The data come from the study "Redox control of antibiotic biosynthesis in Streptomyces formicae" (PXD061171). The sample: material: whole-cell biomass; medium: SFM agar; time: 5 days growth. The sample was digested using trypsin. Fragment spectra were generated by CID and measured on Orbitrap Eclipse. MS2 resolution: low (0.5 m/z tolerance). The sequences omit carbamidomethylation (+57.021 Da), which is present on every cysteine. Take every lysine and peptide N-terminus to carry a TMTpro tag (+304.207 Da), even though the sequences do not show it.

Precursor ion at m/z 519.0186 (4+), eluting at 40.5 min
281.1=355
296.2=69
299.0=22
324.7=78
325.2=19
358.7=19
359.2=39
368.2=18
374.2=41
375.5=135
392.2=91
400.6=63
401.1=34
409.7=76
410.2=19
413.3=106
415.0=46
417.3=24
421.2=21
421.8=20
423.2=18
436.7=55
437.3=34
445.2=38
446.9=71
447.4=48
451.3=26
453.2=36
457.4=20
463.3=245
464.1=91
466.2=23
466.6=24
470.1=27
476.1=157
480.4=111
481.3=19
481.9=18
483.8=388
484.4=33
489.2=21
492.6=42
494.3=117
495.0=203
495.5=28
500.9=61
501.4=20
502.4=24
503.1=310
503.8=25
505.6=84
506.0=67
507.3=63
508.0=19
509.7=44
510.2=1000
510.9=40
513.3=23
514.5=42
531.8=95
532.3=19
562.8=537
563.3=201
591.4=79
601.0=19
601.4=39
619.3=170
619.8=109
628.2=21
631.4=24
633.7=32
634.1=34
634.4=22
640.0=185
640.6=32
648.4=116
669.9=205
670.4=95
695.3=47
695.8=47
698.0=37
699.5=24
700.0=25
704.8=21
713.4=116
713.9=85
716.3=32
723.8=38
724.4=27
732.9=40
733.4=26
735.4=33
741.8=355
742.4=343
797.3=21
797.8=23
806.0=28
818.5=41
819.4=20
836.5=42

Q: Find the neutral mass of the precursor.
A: 2072.045 Da, found by subtracting 1.00728 from the m/z and multiplying the difference by 4.

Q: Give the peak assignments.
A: 619.3: y5; 494.3: y8 2+ +DRP; 562.8: y9 2+ +H; 619.8: y10 2+ +L; 413.3: y10 3+; 669.9: y11 2+ +T; 713.4: y12 2+ +S; 476.1: y12 3+; 741.8: y13 2+ +G; 392.2: b1 +S; 463.3: b2 +A; 591.4: b3 +Q; 648.4: b4 +G; 735.4: b5 +S; 836.5: b6 +T

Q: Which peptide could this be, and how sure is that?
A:
#1 SAQGSTLHDRPGSNWR (99%)

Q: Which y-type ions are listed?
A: y5, y8, y9, y10, y11, y12 and y13.

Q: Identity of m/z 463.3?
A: m/z 463.3 corresponds to b2, i.e. the first 2 residues (SA), charge 1+.